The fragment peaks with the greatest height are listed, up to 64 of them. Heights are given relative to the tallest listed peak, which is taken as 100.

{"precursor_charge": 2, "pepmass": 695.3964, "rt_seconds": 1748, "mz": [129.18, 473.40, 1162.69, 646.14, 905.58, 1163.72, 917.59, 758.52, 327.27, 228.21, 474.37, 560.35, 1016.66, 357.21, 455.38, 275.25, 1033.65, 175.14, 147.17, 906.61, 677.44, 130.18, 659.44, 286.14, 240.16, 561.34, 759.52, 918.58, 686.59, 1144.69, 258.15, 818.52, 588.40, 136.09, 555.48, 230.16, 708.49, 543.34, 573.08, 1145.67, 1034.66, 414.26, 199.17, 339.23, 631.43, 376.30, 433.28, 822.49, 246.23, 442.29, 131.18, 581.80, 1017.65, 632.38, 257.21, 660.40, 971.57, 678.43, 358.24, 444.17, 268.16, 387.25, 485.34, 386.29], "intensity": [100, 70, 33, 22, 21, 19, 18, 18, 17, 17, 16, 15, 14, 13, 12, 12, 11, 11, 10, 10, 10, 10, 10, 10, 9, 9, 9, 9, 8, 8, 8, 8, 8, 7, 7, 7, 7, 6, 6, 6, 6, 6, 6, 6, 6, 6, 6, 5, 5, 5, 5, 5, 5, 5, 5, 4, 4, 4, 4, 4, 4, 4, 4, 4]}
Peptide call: VKEQFGLDPTKK (0.99)
Formula: C63H104N16O19; Error: +8.5 ppm; Cleavages seen: 10 of 11; Species: Trypanosoma brucei; Observed mass: 1388.778 Da
Interpreted peaks: y1-H2O = 129.18; y1 = 147.17; b2 = 228.21; y2-H2O = 257.21; y2-NH3 = 258.15; y2 = 275.25; b3-H2O = 339.23; b3 = 357.21; y3 = 376.30; y4-H2O = 455.38; y4 = 473.40; y4 isotope = 474.37; b4 = 485.34; y10(2+) = 581.80; y5 = 588.40; b5 = 632.38; y11(2+) = 646.14; precursor-H2O(2+) = 686.59; y7 = 758.52; y7 isotope = 759.52; y8 = 905.58; y8 isotope = 906.61; b8 = 917.59; b8 isotope = 918.58; y9-NH3 = 1016.66; y9-NH3 isotope = 1017.65; y9 = 1033.65; y9 isotope = 1034.66; y10-H2O = 1144.69; y10 = 1162.69; y10 isotope = 1163.72

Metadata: The sample was obtained from Trypanosoma brucei. Experimental condition: strain: procyclic form 29-13; material: mitochondrial extract; extract: streptavidin pulldown of biotinylated proteins; genotype: RESC8-TurboID, RESC14 RNAi. Proteolysis: trypsin. Instrument = Orbitrap Fusion Lumos; fragmentation = HCD. Fragment tolerance: 0.5 m/z.